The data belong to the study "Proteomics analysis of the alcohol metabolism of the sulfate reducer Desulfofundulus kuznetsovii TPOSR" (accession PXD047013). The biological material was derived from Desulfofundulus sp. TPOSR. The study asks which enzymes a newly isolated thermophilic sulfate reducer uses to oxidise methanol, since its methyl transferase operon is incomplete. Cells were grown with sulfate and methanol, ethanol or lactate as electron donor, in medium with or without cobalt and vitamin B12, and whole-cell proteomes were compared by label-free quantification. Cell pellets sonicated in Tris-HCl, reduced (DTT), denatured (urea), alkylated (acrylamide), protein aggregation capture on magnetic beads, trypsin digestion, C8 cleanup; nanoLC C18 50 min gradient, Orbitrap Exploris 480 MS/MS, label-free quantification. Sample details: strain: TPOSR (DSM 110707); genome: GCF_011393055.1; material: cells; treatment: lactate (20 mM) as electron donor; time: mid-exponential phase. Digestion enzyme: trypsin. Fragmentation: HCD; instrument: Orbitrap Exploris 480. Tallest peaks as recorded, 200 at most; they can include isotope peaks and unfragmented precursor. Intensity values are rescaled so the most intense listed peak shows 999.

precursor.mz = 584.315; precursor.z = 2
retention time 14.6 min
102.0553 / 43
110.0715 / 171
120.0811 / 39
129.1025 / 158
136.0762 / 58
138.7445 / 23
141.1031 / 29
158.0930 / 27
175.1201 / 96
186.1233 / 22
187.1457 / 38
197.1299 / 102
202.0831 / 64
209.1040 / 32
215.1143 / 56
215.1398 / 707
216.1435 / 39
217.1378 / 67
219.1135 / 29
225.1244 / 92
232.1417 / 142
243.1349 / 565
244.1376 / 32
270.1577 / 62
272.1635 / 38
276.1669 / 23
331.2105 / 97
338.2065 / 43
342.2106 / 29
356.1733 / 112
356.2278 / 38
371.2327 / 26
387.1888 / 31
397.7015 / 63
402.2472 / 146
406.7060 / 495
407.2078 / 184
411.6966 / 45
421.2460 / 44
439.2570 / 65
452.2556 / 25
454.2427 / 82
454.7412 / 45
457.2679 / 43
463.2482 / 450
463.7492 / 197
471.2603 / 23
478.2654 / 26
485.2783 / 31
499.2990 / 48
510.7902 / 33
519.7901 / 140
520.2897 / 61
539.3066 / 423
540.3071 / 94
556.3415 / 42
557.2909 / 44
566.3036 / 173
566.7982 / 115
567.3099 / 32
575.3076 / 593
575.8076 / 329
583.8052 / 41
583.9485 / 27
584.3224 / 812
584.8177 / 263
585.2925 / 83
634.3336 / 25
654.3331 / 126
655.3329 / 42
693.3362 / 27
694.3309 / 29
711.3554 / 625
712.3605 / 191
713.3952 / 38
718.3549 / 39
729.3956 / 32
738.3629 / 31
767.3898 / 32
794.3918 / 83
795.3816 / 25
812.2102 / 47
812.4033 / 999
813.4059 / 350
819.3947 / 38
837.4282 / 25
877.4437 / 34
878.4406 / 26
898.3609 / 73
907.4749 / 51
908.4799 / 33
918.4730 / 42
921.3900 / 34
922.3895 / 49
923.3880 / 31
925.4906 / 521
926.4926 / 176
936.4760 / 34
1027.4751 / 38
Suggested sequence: ELLTGDHAVGR
Match confidence: 99%
Mods: none; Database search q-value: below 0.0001; Protein match: Phosphopentomutase (deoB, A0A1M6I8C2); Precursor neutral mass: 1166.615 Da; Order not shown by the fragments: none
Explained peaks: 175.1201 -> y1 +R; 232.1417 -> y2 +G; 331.2105 -> y3 +V; 402.2472 -> y4 +A; 539.3066 -> y5 +H; 270.1577 -> y5(2+); 654.3331 -> y6 +D; 711.3554 -> y7 +G; 812.4033 -> y8 +T; 406.7060 -> y8(2+); 925.4906 -> y9 +L; 463.2482 -> y9(2+); 519.7901 -> y10(2+) +L; 243.1349 -> b2 +EL; 457.2679 -> b4 +LT; 936.4760 -> b9; 158.0930 -> y1-NH3; 215.1143 -> y2-NH3; 694.3309 -> y7-NH3; 794.3918 -> y8-H2O; 795.3816 -> y8-NH3; 397.7015 -> y8-H2O(2+); 907.4749 -> y9-H2O; 454.2427 -> y9-H2O(2+); 510.7902 -> y10-H2O(2+); 225.1244 -> b2-H2O; 338.2065 -> b3-H2O; 439.2570 -> b4-H2O; 918.4730 -> b9-H2O; 102.0553 -> a1; 215.1398 -> a2; 575.3076 -> prec-H2O(2+); 209.1040 -> internal-HA; 272.1635 -> internal-LTG; 387.1888 -> internal-LTGD; 110.0715 -> immonium H; 216.1435 -> a2 13C; 244.1376 -> b2 13C; 407.2078 -> y8(2+) 13C; 454.7412 -> y9-H2O(2+) 13C; 463.7492 -> y9(2+) 13C; 520.2897 -> y10(2+) 13C; 540.3071 -> y5 13C; 575.8076 -> prec-H2O(2+) 13C; 655.3329 -> y6 13C; 712.3605 -> y7 13C; 813.4059 -> y8 13C; 908.4799 -> y9-H2O 13C; 926.4926 -> y9 13C